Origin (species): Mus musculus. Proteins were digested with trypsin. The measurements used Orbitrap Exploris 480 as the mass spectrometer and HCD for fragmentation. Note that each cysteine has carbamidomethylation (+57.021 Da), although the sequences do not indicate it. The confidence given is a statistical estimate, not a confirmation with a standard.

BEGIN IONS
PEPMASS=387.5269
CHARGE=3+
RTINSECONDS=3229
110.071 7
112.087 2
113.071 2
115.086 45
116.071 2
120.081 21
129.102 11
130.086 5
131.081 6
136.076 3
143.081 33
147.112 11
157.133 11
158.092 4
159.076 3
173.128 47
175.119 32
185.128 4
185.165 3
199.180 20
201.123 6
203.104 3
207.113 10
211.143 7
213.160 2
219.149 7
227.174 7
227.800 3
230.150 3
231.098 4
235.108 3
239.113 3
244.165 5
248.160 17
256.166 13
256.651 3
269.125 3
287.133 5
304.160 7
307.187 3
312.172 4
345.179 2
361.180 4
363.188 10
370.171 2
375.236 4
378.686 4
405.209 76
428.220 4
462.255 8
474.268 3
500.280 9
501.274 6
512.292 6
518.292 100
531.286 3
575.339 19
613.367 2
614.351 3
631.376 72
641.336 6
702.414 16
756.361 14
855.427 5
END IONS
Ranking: {"ASFVDEHTVR": "near certain"}
Mods: none
Elemental formula: C50H77N15O17
Theoretical neutral mass: 1159.5622 Da
Intensity explained: 26%
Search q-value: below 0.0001
From protein: Thioredoxin reductase 2, mitochondrial (Txnrd2, Q9JLT4)
Observed mass: 1159.559 Da
Order taken from the database: A1-S2, T8-V9
Peak identities: b4 405.209, y1 175.119, imm(F) 120.081, y6 756.361, imm(H) 110.071, a2 131.081, y5 641.336, y4 512.292, y7 855.427, y3 375.236, y7^2 428.220, y6^2 378.686, y1-NH3 158.092, b2 159.076, y4^2 256.651, y6-NH3^2 370.171, imm(R-NH3) 112.087